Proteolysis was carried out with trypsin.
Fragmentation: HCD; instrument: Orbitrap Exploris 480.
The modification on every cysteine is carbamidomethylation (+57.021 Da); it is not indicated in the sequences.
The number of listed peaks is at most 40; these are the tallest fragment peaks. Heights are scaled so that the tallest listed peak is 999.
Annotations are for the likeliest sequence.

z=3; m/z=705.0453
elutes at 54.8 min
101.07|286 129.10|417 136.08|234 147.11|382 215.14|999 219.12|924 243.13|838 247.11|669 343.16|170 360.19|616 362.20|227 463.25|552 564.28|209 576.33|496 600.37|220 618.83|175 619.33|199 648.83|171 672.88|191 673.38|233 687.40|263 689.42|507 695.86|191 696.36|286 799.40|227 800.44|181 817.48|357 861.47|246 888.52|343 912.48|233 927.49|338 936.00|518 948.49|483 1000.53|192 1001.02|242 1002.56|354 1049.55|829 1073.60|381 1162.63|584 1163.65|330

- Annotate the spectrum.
  immonium Q	101.07
y1-H2O+	129.10
y1+	147.11
a2+	215.14
b2+	243.13
y3+	362.20
y4+	463.25
y5+	576.33
b12++	648.83
y6+	689.42
b7+	799.40
y7-NH3+	800.44
y7+	817.48
y8+	888.52
b8+	912.48
y17-NH3++	927.49
y17++	936.00
y18++	1000.53
y9+	1002.56
y10+	1073.60

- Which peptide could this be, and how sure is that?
  1. IEANNKELQANAQLITSQK | 0.99
Another precursor seems to contribute: M(ox)VLTSSSSPGVSLK/2 at m/z 704.87, with b2+ 247.11, b3+ 360.19, y6+ 600.37, y9+ 861.47, y10+ 948.49, y11+ 1049.55, y12+ 1162.63